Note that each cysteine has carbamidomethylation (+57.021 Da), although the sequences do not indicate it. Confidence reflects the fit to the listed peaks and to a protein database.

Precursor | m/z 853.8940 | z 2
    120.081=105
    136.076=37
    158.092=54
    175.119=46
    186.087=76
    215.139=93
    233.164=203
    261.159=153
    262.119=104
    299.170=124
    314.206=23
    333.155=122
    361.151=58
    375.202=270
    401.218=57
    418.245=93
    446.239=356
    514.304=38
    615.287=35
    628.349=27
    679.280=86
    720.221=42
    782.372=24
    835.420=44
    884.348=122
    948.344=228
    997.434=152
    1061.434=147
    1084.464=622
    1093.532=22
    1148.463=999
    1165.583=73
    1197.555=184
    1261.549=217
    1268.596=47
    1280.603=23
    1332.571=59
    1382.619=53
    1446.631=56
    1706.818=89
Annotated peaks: 120.081 [immonium F]; 158.092 [y1-NH3]; 175.119 [y1]; 186.087 [int NA]; 233.164 [a2]; 261.159 [b2]; 262.119 [int FN]; 299.170 [int NAI]; 314.206 [int ISL]; 333.155 [int FNA]; 375.202 [b3]; 418.245 [a4]; 446.239 [b4]; 615.287 [y5-CH4SO]; 628.349 [b6-H2O]; 679.280 [y5]; 884.348 [y8-CH4SO]; 948.344 [y8]; 997.434 [y9-CH4SO]; 1061.434 [y9]; 1084.464 [y10-CH4SO]; 1148.463 [y10]; 1197.555 [y11-CH4SO]; 1261.549 [y11]; 1332.571 [y12]; 1382.619 [y13-CH4SO]; 1446.631 [y13]
Proposed sequence: IFNAISLN[-17.0265]GDNM[+15.9949]NER
Est. probability: 70%
Lower-ranked matches: none of these, 30%
Observed mass: 1705.773 Da

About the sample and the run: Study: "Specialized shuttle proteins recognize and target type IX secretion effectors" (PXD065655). Material from Flavobacterium johnsoniae was analysed. Conditions of this sample: strain: CJ1827 (streptomycin-resistant derivative of ATCC 17061); material: cell lysate; medium: Casitone Yeast Extract (CYE); extract: anti-GFP co-immunoprecipitation after DSSO cross-linking. The protease used was trypsin. Instrument | Q Exactive Plus. Fragment peaks have been charge-reduced to 1+ wherever their charge could be determined.